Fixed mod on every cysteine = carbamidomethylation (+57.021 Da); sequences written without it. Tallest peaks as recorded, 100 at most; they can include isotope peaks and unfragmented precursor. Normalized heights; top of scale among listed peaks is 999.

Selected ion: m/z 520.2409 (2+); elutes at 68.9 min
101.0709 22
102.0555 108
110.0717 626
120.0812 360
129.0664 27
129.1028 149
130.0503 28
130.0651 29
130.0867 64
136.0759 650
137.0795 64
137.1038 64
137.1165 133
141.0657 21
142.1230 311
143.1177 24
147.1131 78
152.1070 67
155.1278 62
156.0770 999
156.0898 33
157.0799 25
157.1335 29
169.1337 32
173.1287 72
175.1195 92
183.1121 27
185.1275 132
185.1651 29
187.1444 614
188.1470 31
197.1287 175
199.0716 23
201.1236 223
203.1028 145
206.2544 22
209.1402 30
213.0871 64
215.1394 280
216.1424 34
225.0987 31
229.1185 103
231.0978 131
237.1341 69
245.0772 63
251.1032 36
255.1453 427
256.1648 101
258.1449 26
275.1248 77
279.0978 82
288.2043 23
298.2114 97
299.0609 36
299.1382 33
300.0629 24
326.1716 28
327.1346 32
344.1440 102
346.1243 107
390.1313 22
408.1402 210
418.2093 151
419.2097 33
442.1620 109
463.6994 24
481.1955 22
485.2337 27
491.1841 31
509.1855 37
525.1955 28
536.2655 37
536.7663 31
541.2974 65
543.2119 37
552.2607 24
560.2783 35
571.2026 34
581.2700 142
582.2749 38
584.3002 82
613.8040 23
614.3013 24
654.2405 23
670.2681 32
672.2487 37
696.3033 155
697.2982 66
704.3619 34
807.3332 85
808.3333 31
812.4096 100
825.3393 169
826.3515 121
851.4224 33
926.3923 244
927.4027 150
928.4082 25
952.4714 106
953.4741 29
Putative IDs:
1. ITEDYYVH: high
Calculated mass: 1038.4658 Da
Precursor mass error: +1.4 ppm
Explained intensity: 63%
Protein: Transmembrane 9 superfamily member 4 (TM9SF4, Q92544)
Position in protein: 125-132
Organism: Homo sapiens
Neutral mass: 1038.467 Da
Ions assigned: y_1 156.0770, y_2 255.1453, y_3 418.2093, y_4 581.2700, y_5 696.3033, y_6 825.3393, y_7 926.3923, y_7++ 463.6994, b_2 215.1394, y_2-H2O 237.1341, y_6-H2O 807.3332, b_2-H2O 197.1287, b_3-H2O 326.1716, a_2 187.1444, int TE-CO 203.1028, int TE-H2O 213.0871, int TE 231.0978, int ED 245.0772, int DY-CO 251.1032, int DY 279.0978, int YY-CO 299.1382, int YY 327.1346, int TED 346.1243, int EDY-H2O 390.1313, int EDY 408.1402, int DYY 442.1620, int TEDY 509.1855, int EDYY 571.2026, imm. E 102.0555, imm. H 110.0717, imm. Y 136.0759, imm. Y M+1 137.0795, y_1 M+1 157.0799, a_2 M+1 188.1470, b_2 M+1 216.1424, y_3 M+1 419.2097, y_4 M+1 582.2749, y_6-H2O M+1 808.3333, y_7 M+1 927.4027, y_7 M+2 928.4082

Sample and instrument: Organism: Homo sapiens. Sample conditions: material: formalin-fixed paraffin-embedded tumor tissue; clinical group: diffuse large B-cell lymphoma; mixed: patient tumor and super-SILAC cell line standard; extract: tryptic peptides, strong anion exchange fractionation. Fragmentation type: HCD.